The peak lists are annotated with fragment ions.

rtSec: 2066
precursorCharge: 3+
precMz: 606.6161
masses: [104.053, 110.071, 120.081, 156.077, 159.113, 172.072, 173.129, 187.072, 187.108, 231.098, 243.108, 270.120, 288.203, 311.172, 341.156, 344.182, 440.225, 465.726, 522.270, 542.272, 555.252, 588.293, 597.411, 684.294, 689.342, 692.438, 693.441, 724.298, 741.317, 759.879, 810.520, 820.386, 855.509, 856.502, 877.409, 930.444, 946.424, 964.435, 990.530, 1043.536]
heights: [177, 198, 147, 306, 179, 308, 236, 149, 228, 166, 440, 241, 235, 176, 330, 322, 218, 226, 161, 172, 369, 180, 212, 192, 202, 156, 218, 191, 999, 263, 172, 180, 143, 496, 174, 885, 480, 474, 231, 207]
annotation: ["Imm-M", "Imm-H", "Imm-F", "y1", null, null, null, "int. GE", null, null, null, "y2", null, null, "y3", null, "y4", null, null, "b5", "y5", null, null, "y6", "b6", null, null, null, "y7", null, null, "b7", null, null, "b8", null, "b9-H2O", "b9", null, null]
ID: GLSHFFMGSIGEDVANH
Posterior probability: 99%
Calculated monoisotopic mass: 1816.8203 Da
Precursor mass error: +3.4 ppm
Intensity explained: 45%
Bond coverage: 12 of 16
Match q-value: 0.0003
Protein's organism: Cellulophaga lytica
Order not shown by the fragments: G1-F5

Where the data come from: Organisms in this study: Cellulophaga lytica and Pseudosulfitobacter pseudonitzschiae. Conditions of this sample: material: cells from agar colonies; medium: RMAR agar (1.2% agar). Proteins were subjected to digestion with trypsin. The instrument was Orbitrap Exploris 480, and the fragmentation method was HCD.